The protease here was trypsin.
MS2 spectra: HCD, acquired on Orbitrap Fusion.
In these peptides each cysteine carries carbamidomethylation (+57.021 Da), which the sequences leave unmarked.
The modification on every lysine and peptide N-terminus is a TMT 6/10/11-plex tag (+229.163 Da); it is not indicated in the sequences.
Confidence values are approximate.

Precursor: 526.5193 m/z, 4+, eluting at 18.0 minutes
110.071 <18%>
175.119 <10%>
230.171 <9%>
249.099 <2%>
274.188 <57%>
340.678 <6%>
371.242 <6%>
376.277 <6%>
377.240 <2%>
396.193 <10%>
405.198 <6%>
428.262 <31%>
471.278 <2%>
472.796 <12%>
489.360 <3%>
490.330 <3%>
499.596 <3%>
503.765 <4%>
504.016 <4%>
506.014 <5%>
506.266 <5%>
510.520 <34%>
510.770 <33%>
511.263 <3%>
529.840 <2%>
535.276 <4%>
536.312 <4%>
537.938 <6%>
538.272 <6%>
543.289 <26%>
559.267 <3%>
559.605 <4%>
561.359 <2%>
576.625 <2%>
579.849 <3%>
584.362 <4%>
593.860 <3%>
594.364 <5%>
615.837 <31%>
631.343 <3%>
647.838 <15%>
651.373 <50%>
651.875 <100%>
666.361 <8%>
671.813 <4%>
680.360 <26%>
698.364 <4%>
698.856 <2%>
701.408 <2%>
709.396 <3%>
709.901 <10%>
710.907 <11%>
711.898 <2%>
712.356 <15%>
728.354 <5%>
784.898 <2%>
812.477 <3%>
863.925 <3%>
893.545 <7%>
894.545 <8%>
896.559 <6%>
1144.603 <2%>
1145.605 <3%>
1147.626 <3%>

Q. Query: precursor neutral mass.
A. Neutral mass = 4 × (m/z − 1.00728) = 2102.048 Da.

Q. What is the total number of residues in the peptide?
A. 16 residues.

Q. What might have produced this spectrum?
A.
* M[Oxidation]GTLIDRFDEHDGPVR - very strong

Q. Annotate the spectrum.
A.
mz,ion
110.071,imm(H)
175.119,y1
230.171,whole tag
274.188,y2
340.678,y6(2+)
371.242,y3
396.193,y7-H2O(2+)
405.198,y7(2+)
428.262,y4
471.278,b3-CH4SO
510.520,precursor-CH4SO(4+)
510.770,precursor-CH4SO(4+) 13C
535.276,b3
543.289,y5
559.267,b12(3+)
559.605,b12(3+) 13C
584.362,b4-CH4SO
647.838,b9(2+)
671.813,y11(2+)
712.356,b10(2+)
728.354,y12(2+)
784.898,y13(2+)
812.477,b6-CH4SO
863.925,y15(2+)

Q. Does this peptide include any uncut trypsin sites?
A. Missed after R7; count 1.